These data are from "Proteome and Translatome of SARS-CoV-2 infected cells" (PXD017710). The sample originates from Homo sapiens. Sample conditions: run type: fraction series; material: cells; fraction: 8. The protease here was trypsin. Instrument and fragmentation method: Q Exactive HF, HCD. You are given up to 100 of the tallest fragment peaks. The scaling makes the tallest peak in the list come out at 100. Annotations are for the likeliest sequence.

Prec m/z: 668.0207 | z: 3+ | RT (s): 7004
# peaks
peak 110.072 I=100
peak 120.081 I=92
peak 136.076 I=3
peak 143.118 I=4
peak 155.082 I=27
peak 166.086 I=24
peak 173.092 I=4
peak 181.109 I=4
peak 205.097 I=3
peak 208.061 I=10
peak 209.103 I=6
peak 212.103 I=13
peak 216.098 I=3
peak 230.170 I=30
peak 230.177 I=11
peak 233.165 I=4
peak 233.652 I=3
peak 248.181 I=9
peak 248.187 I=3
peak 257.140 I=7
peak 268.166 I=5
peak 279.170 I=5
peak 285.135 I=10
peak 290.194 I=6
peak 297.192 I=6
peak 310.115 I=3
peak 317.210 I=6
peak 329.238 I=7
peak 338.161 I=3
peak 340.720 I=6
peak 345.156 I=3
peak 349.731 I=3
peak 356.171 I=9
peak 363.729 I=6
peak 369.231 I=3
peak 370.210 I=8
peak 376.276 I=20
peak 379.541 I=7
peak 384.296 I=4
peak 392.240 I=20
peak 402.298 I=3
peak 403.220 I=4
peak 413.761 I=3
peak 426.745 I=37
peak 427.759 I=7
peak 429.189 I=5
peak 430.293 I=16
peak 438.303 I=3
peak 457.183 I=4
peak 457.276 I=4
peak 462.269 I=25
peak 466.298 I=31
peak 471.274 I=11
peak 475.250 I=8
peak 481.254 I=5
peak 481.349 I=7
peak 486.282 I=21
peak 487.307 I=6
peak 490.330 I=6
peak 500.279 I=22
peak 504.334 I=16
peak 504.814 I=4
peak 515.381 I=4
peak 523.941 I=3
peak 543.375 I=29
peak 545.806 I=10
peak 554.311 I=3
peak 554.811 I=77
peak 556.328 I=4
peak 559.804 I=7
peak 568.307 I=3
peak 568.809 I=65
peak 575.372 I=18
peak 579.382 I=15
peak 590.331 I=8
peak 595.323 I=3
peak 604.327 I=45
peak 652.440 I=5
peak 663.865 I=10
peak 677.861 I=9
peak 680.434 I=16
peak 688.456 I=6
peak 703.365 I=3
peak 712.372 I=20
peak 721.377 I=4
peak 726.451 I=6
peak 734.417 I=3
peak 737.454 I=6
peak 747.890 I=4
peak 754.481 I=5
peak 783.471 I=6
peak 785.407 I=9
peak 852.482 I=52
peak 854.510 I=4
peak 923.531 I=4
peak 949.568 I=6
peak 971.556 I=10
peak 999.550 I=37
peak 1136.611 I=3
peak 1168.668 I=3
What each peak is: 110.072 -> imm H, 120.081 -> imm F, 155.082 -> int GP, 166.086 -> y1, 181.109 -> int HA-CO, 209.103 -> int HA, 212.103 -> int GPG, 216.098 -> int SAG, 230.170 -> tag ion, 257.140 -> int FH-CO, 268.166 -> int PGL, 279.170 -> y2, 285.135 -> int FH, 310.115 -> int HGD, 340.720 -> b4++, 356.171 -> int FHA, 369.231 -> b5++, 402.298 -> a2, 426.745 -> b6++, 430.293 -> b2, 457.183 -> int HGDF, 500.279 -> b7++, 515.381 -> a3, 543.375 -> b3, 559.804 -> b8-H2O++, 568.809 -> b8++, 595.323 -> b9-H2O++, 604.327 -> b9++, 652.440 -> a4, 677.861 -> b10++, 680.434 -> b4, 712.372 -> b11-H2O++, 721.377 -> b11++, 737.454 -> b5, 747.890 -> b12-H2O++, 785.407 -> b13++, 852.482 -> b6, 971.556 -> a7, 999.550 -> b7, 1136.611 -> b8
Putative peptide: (tmt)-SLLHGDFHAFSAGPGLF (very strong, 99%)
PTMs: a TMT 6/10/11-plex tag on the N-terminus
Chemical formula: C92[13C]4H137N22[15N]O24
Bonds covered: 13 of 16
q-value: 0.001
Protein's organism: Homo sapiens
Neutral mass: 2001.040 Da
Peptide ends: one end was not made by the enzyme